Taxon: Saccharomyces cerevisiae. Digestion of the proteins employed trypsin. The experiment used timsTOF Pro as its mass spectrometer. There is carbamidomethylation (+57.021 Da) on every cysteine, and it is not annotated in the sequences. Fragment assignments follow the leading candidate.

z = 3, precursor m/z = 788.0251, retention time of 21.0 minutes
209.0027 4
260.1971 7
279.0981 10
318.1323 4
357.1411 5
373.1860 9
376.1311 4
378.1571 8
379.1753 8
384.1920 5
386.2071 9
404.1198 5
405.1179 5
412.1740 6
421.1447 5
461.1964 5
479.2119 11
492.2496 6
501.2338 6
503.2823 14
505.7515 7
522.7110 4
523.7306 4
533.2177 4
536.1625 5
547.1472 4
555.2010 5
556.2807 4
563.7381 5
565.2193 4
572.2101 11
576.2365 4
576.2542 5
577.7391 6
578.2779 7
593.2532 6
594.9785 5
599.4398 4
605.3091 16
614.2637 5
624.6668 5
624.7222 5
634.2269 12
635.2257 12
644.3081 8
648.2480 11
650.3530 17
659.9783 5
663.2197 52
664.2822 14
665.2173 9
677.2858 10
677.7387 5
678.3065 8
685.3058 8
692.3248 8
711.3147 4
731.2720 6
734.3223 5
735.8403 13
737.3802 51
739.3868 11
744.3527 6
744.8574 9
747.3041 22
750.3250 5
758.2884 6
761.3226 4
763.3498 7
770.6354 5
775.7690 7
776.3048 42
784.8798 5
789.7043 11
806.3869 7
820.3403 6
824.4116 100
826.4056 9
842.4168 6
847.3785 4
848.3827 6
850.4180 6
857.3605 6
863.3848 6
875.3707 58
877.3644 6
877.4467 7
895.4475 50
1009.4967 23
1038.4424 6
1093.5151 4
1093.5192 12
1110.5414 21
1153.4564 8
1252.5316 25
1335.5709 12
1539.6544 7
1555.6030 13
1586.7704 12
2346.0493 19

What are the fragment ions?
260.1971 -> y2+ +IK; 503.2823 -> y4+ +EN; 650.3530 -> y5+ +F; 737.3802 -> y6+ +S; 824.4116 -> y7+ +S; 895.4475 -> y8+ +A; 1009.4967 -> y9+ +N; 1110.5414 -> y10+ +T; 605.3091 -> y11++ +V; 744.3527 -> y13++ +YD; 1586.7704 -> y14+ +V; 850.4180 -> y15++ +L; 404.1198 -> b4+; 663.2197 -> b6+ +CV; 776.3048 -> b7+ +L; 875.3707 -> b8+ +V; 1038.4424 -> b9+ +Y; 1153.4564 -> b10+ +D; 1252.5316 -> b11+ +V; 877.4467 -> y8-H2O+; 1093.5151 -> y10-NH3+; 735.8403 -> y13-NH3++; 784.8798 -> y14-H2O++; 758.2884 -> b7-H2O+; 857.3605 -> b8-H2O+; 1335.5709 -> b12-H2O+; 635.2257 -> a6+; 847.3785 -> a8+; 279.0981 -> int. YD; 479.2119 -> int. YDVT; 533.2177 -> int. CCVL; 744.8574 -> y13++ 13C

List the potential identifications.
GADCCVLVYDVTNASSFENIK
Confidence: confident

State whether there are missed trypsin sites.
Missed sites: 0.

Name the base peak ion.
That peak, m/z 824.4116, is y7+: the last 7 residues (SSFENIK), charge 1+.